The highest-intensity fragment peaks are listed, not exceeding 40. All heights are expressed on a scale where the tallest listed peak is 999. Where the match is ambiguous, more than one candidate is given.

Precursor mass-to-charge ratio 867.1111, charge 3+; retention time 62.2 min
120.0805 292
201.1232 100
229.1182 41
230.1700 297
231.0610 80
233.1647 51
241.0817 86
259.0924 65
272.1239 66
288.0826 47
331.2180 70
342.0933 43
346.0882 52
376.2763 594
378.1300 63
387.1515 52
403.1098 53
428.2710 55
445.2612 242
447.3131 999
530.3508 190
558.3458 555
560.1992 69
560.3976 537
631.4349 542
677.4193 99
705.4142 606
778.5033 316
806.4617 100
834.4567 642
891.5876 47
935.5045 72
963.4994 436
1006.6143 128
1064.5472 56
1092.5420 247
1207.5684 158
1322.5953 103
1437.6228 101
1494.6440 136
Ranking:
1. (tmt)-TNLFEEEDDDGVDLFAIAK(tmt), probability 0.99
Modified residues: a TMT 6/10/11-plex tag on the N-terminus and a TMT 6/10/11-plex tag on K19
Explained intensity: 97%
Bond coverage: 18 of 18
Ions assigned: 447.31 = y2, 834.46 = b5, 705.41 = b4, 376.28 = y1, 558.35 = b3, 631.43 = y4, 560.40 = y3, 963.50 = b6, 778.50 = y5, 230.17 = cleaved tag, 120.08 = imm F, 1092.54 = b7, 445.26 = b2, 530.35 = a3, 1207.57 = b8, 1494.64 = b11, 1006.61 = y7, 1322.60 = b9, 1437.62 = b10, 201.12 = int. DL-CO, 806.46 = a5, 677.42 = a4, 241.08 = int. EE-H2O, 231.06 = int. DD, 935.50 = a6, 331.22 = b1, 272.12 = int. DGV, 259.09 = int. EE, 1064.55 = a7, 403.11 = int. DDDG, 346.09 = int. DDD, 387.15 = int. DDGV, 288.08 = int. DDG, 891.59 = y6, 229.12 = int. DL

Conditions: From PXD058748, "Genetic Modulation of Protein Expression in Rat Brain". Sampled organism(s): Rattus norvegicus. Digestion was done with trypsin. Instrument and fragmentation method: Orbitrap Fusion, HCD.